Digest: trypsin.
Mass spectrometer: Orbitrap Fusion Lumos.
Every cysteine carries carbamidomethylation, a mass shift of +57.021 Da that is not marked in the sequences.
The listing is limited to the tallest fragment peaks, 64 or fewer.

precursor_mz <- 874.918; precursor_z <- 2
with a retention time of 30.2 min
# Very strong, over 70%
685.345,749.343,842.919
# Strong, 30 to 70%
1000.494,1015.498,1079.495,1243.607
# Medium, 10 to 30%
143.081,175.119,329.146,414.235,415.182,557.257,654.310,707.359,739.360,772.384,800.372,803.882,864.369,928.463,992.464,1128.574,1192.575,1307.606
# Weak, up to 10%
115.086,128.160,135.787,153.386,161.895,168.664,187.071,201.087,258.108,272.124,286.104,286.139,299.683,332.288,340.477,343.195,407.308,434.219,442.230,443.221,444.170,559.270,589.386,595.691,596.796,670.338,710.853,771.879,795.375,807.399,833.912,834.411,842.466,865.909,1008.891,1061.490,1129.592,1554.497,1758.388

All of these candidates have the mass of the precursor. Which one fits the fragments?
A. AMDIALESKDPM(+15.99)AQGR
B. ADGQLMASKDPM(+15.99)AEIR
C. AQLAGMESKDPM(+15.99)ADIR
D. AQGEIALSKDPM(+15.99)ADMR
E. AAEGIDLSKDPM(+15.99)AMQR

Answer: E (AAEGIDLSKDPM(+15.99)AMQR). Ion matches (b and y): 1 for A, 2 for B, 1 for C, 1 for D and 20 for E.

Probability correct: 0.90
Lower-ranked matches: AAEGIDLSKDPMAM(+15.99)QR - 0.10
Peak identities, assuming the first:
- a2+, 115.086
- b2+, 143.081
- y1+, 175.119
- int EG, 187.071
- int AE, 201.087
- int AEG, 258.108
- b3+, 272.124
- int GID, 286.139
- b4+, 329.146
- a5+, 414.235
- int EGID, 415.182
- y3+, 434.219
- b5+, 442.230
- b6+, 557.257
- y10++, 596.796
- y11++, 654.310
- b7+, 670.338
- y6-CH4SO+, 685.345
- y13-CH4SO++, 707.359
- y12++, 710.853
- y13++, 739.360
- y6+, 749.343
- y14-CH4SO++, 771.879
- y14-CH4SO++ isotope, 772.384
- y14-NH3++, 795.375
- y7-CH4SO+, 800.372
- y14++, 803.882
- prec-CH4SO++, 842.919
- y7+, 864.369
- prec-H2O++, 865.909
- y8-CH4SO+, 928.463
- y8+, 992.464
- b10+, 1000.494
- y9-CH4SO+, 1015.498
- y9-H2O+, 1061.490
- y9+, 1079.495
- y10+, 1192.575
- y11-CH4SO+, 1243.607
- y11+, 1307.606